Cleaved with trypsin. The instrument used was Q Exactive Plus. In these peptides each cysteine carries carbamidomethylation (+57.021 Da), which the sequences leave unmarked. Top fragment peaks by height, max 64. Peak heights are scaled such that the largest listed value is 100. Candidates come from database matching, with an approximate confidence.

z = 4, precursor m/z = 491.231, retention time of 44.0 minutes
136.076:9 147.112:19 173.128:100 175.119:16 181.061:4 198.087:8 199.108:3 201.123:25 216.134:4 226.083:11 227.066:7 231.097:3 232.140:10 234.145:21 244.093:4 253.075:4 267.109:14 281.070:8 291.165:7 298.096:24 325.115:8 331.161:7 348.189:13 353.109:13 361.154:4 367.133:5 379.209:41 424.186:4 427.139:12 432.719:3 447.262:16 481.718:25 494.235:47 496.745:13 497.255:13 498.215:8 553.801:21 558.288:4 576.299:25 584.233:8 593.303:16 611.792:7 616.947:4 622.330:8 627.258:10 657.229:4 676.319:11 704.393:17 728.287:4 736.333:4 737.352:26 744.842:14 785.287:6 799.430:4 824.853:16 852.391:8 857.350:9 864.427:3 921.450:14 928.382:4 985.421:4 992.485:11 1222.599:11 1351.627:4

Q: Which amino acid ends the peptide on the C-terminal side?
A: Lysine, written K.

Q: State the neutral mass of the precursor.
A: Evaluating 4 × (m/z − 1.00728) gives 1960.895 Da.

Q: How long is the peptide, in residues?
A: 17 residues.

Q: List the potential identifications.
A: ISICHETEAGCKEVNSK (prob. 0.99)

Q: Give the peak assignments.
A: 147.112 y1, 173.128 a2, 201.123 b2, 216.134 y2-H2O, 231.097 internal ET, 234.145 y2, 267.109 internal HE, 298.096 internal CH, 331.161 y3-NH3, 348.189 y3, 361.154 internal SIC, 427.139 internal CHE, 432.719 y7^2, 447.262 y4, 496.745 y9^2, 498.215 internal SICH, 558.288 y5-H2O, 576.299 y5, 611.792 y11^2, 616.947 y16^3, 676.319 y12^2, 704.393 y6, 736.333 y13-NH3^2, 744.842 y13^2, 824.853 y14^2, 864.427 y7, 921.450 y8, 992.485 y9, 1351.627 y12
Likely also present: QDGSVDFGR (2+), giving 175.119 y1, 232.140 y2, 244.093 b2, 379.209 y3, 494.235 y4, 593.303 y5, 852.391 y8